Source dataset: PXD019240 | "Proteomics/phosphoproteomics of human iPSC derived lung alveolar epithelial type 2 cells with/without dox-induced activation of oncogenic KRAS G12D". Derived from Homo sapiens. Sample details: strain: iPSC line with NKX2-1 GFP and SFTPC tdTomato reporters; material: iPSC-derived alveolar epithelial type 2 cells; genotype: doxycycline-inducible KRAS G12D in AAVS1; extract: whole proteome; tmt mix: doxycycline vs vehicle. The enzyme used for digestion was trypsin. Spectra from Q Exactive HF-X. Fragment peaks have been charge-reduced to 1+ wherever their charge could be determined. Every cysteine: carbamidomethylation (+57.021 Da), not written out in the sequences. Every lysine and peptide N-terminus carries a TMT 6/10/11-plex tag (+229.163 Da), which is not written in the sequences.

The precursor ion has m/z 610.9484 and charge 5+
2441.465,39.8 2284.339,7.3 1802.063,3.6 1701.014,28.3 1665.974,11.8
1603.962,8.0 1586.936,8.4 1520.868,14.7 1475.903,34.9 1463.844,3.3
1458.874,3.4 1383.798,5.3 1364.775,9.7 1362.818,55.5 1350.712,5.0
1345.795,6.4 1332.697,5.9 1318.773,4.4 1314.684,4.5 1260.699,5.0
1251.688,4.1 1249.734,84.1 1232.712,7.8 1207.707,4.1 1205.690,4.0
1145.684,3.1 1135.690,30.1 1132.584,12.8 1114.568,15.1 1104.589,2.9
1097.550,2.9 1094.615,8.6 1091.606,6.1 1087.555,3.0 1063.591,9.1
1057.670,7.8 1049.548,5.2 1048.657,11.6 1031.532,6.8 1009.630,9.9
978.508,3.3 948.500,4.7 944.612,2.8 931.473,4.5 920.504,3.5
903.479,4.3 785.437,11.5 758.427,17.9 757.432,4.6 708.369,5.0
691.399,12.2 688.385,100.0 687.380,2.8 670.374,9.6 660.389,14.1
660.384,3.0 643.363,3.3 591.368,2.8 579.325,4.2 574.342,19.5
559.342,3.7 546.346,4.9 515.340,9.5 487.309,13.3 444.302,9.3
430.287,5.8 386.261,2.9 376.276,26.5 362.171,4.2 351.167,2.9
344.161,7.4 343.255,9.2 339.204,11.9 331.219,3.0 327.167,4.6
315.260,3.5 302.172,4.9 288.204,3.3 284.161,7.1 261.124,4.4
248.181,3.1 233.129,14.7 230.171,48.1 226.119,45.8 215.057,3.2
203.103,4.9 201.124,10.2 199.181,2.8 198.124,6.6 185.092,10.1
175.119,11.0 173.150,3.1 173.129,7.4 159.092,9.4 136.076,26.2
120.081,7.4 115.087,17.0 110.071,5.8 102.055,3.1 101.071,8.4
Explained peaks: y1+ 376.276, y3+ 691.399, y4+ 1048.657, y5+ 1135.690, y6+ 1249.734, y7+ 1362.818, y8+ 1475.903, y9+ 1603.962, y10+ 1701.014, y11+ 1802.063, b1+ 343.255, b2+ 430.287, b3+ 487.309, b4+ 574.342, b5+ 688.385, b6+ 785.437, b7+ 948.500, b8+ 1049.548, b11+ 1350.712, y5-H2O++ 559.342, y6-NH3+ 1232.712, y7-NH3+ 1345.795, y8-NH3+ 1458.874, y9-NH3+ 1586.936, b5-H2O+ 670.374, b7-NH3+ 931.473, b8-H2O+ 1031.532, b9-H2O+ 1132.584, b11-H2O+ 1332.697, a1+ 315.260, a4+ 546.346, a5+ 660.389, a7+ 920.504, int(TV-CO) 173.129, int(TT-H2O) 185.092, int(PQ-CO) 198.124, int(TV) 201.124, int(TT) 203.103, int(PQ) 226.119, int(PY-CO) 233.129, int(PY) 261.124, int(TTV-H2O) 284.161, int(TTV) 302.172, int(TPQ) 327.167, int(PQI) 339.204, int(PYT-H2O) 344.161, int(PYT) 362.171, imm. Q 101.071, imm. E 102.055, imm. Y 136.076, imm. W 159.092, intact tag 230.171
Match: LSGSNPYTTVTPQIINSKWEK
Estimated probability: 99%
Mods: only the fixed ones
Chemical formula: C130[13C]12H227N30[15N]3O40
Calculated mass: 3049.7057 Da
Mass error: -0.0 ppm
Share of listed intensity explained: 71%
Cleavages seen: 18 of 20
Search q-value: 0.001
Source protein: Alpha-actinin-4 (ACTN4, O43707)
Taxon: Homo sapiens
Residues the ladder does not order: T9-V10, W19-E20